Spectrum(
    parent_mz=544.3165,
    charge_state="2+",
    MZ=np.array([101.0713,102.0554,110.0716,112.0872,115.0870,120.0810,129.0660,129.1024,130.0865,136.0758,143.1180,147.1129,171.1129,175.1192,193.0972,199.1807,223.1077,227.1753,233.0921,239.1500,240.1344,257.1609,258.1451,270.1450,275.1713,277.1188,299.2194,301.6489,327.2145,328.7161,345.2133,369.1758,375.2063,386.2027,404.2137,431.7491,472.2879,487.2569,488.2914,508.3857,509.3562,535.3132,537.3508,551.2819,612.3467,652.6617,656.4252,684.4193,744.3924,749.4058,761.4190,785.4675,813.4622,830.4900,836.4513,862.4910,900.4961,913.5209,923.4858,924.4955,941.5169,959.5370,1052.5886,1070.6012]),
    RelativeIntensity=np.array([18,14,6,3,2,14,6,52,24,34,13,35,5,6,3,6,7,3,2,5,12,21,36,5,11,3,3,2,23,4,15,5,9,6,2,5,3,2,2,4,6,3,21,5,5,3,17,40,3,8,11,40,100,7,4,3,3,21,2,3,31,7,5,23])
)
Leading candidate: GLRPLFEQK
Confidence in the match: 0.99
Calculated monoisotopic mass: 1086.6186 Da
Precursor mass error: -0.1 ppm
Bonds covered: 6 of 8
Peptide ends: one end was not made by the enzyme
Peak labels: 101.0713 = imm(Q), 102.0554 = imm(E), 112.0872 = imm(R-17), 120.0810 = imm(F), 129.1024 = y1-18, 130.0865 = y1-17, 143.1180 = a2, 147.1129 = y1, 171.1129 = b2, 257.1609 = y2-18, 258.1451 = y2-17, 275.1713 = y2, 277.1188 = int. FE, 299.2194 = a3, 327.2145 = b3, 386.2027 = y3-18, 404.2137 = y3, 487.2569 = int. PLFE, 509.3562 = a5, 535.3132 = p-18^2, 537.3508 = b5, 551.2819 = y4, 656.4252 = a6, 684.4193 = b6, 744.3924 = y6-17, 761.4190 = y6, 785.4675 = a7, 813.4622 = b7, 900.4961 = y7-17, 913.5209 = a8, 924.4955 = b8-17, 941.5169 = b8

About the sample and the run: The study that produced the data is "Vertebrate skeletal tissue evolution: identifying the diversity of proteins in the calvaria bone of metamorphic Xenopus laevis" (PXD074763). The biological material was derived from Xenopus laevis. Sample conditions: material: calvaria bone (frontoparietal); time: stage NF60 (metamorphic tadpole). The digest was prepared with trypsin. Acquired on Q Exactive HF-X. The software merged each recognised isotope cluster into one peak at charge 1.